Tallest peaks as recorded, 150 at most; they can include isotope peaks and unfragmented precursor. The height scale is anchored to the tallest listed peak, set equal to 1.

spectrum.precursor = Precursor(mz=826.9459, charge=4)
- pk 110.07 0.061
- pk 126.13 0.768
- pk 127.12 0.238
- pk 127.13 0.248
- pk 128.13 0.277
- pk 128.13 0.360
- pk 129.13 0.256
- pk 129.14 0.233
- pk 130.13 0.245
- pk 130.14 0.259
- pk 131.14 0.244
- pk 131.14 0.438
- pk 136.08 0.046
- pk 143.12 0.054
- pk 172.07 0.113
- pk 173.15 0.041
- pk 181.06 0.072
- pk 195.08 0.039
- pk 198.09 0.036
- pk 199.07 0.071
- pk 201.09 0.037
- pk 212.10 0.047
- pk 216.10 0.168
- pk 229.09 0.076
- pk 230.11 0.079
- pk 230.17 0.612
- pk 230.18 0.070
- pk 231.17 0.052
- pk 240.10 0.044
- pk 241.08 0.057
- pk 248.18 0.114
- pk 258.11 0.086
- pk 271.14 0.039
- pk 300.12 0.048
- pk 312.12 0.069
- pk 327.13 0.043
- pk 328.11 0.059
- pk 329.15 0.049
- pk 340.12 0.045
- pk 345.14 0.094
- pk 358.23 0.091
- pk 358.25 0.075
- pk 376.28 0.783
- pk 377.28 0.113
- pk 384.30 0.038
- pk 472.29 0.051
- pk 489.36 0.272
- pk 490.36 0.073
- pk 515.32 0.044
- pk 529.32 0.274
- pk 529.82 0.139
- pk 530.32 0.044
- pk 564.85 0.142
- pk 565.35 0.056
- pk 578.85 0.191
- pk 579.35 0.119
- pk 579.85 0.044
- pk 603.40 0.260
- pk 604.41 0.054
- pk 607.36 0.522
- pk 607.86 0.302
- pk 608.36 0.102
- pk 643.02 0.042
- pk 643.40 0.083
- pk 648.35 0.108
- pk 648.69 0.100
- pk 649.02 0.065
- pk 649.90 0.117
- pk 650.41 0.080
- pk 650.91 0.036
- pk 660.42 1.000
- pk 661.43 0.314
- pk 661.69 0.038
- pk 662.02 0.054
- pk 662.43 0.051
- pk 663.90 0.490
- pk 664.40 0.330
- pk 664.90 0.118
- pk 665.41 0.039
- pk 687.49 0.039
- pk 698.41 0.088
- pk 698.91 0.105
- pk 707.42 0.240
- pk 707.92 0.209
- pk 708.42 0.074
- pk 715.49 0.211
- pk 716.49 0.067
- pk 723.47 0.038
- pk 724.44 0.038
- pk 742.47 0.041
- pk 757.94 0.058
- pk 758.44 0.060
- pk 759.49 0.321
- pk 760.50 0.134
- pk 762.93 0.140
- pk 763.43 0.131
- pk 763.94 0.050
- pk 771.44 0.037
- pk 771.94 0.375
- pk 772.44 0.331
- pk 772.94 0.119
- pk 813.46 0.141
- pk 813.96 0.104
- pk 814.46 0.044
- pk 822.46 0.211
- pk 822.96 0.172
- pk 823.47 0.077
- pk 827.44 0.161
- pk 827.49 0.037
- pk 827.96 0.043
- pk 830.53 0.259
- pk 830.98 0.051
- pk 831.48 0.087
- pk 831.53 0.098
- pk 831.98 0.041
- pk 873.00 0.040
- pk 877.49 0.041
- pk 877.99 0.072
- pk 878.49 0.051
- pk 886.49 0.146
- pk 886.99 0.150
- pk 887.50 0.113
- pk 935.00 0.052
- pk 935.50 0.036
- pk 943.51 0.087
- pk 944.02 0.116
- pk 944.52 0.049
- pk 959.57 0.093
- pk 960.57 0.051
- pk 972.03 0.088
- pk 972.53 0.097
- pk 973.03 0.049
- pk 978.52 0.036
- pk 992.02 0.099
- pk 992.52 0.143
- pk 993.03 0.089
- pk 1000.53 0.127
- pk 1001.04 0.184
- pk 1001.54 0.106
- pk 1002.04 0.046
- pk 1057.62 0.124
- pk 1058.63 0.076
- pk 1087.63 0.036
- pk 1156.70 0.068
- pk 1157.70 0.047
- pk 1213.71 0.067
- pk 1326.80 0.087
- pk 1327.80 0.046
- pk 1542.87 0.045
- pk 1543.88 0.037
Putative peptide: [TMT6plex]-QK[TMT6plex]PMNVGLSETQNGGMSQEAVGNIK[TMT6plex]
Estimated confidence: high, 99%
Other contenders: nothing close
Error: +0.6 ppm; Share of listed intensity explained: 88%; Bonds covered: 22 of 24; Protein match: ATP-dependent RNA helicase DDX18 (DDX18, Q9NVP1); Species: Homo sapiens; Measured neutral mass: 3303.754 Da
Fragment ions: 126.13 reporter, 127.12 reporter, 127.13 reporter, 128.13 reporter, 128.13 reporter, 129.13 reporter, 129.14 reporter, 130.13 reporter, 130.14 reporter, 131.14 reporter, 131.14 reporter, 172.07 int(NG), 198.09 int(SQ-H2O), 201.09 int(EA), 212.10 int(TQ-H2O), 216.10 int(SQ), 229.09 int(NGG), 230.11 int(TQ), 230.17 whole tag, 231.17 whole tag iso1, 240.10 int(QE-H2O), 258.11 int(QE), 271.14 int(NVG), 327.13 int(SQE-H2O), 329.15 int(QEA), 345.14 int(SQE), 358.23 b1, 358.25 b2²⁺, 376.28 y1, 377.28 y1 iso1, 472.29 b4²⁺, 489.36 y2, 490.36 y2 iso1, 529.32 b5²⁺, 529.82 b5²⁺ iso1, 530.32 b5²⁺ iso2, 578.85 b6²⁺, 579.35 b6²⁺ iso1, 579.85 b6²⁺ iso2, 603.40 y3, 604.41 y3 iso1, 607.36 b7²⁺, 607.86 b7²⁺ iso1, 608.36 b7²⁺ iso2, 643.40 y4-NH3, 660.42 y4, 661.43 y4 iso1, 662.43 y4 iso2, 663.90 b8²⁺, 664.40 b8²⁺ iso1, 664.90 b8²⁺ iso2, 665.41 b8²⁺ iso3, 687.49 a2, 698.41 b9-H2O²⁺, 698.91 b9-H2O²⁺ iso1, 707.42 b9²⁺, 707.92 b9²⁺ iso1, 708.42 b9²⁺ iso2, 715.49 b2, 716.49 b2 iso1, 742.47 y5-NH3, 759.49 y5, 760.50 y5 iso1, 762.93 b10-H2O²⁺, 763.43 b10-H2O²⁺ iso1, 763.94 b10-H2O²⁺ iso2, 771.94 b10²⁺, 772.44 b10²⁺ iso1, 772.94 b10²⁺ iso2, 813.46 b11-H2O²⁺, 813.96 b11-H2O²⁺ iso1, 814.46 b11-H2O²⁺ iso2, 822.46 b11²⁺, 822.96 b11²⁺ iso1, 823.47 b11²⁺ iso2, 830.53 y6, 831.53 y6 iso1, 877.49 b12-H2O²⁺, 877.99 b12-H2O²⁺ iso1, 878.49 b12-H2O²⁺ iso2, 886.49 b12²⁺, 886.99 b12²⁺ iso1, 887.50 b12²⁺ iso2, 935.00 b13-NH3²⁺, 935.50 b13-NH3²⁺ iso1, 943.51 b13²⁺, 944.02 b13²⁺ iso1, 944.52 b13²⁺ iso2, 959.57 y7, 960.57 y7 iso1, 972.03 b14²⁺, 972.53 b14²⁺ iso1, 973.03 b14²⁺ iso2, 992.02 b15-NH3²⁺, 992.52 b15-NH3²⁺ iso1, 993.03 b15-NH3²⁺ iso2, 1000.53 b15²⁺, 1001.04 b15²⁺ iso1, 1001.54 b15²⁺ iso2, 1002.04 b15²⁺ iso3, 1057.62 b5, 1058.63 b5 iso1, 1087.63 y8, 1156.70 b6, 1157.70 b6 iso1, 1213.71 b7, 1326.80 b8, 1327.80 b8 iso1, 1542.87 b10, 1543.88 b10 iso1

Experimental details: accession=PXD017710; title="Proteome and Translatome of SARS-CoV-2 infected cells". Sample from Homo sapiens. Methanol/chloroform precipitation, urea lysis, LysC/trypsin digestion, C18 SepPak desalting, TMT labelling, pooling, high-pH reversed-phase fractionation (8 fractions); Q Exactive HF. Sample details: run type: fraction series; material: cells; fraction: 5. Cleavage enzyme: trypsin. The peptide ions were fragmented by HCD; the mass spectrometer was Q Exactive HF.